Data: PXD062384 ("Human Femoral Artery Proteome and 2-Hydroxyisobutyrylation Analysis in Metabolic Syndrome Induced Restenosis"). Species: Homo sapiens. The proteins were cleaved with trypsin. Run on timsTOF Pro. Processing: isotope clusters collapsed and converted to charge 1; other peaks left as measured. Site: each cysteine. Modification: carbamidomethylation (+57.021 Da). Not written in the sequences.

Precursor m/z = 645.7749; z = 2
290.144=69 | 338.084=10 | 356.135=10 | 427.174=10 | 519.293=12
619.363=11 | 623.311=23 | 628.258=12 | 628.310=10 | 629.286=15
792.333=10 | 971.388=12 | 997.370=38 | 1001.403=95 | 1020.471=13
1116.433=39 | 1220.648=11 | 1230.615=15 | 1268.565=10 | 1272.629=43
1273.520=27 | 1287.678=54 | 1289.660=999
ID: YLAEVACGDDR with a sodium ion in place of a proton (+21.982 Da); the site is not settled, 0.35
Peak identities:
y2	290.144
y7	792.333
y9-NH3	997.370
b9	1001.403
b10	1116.433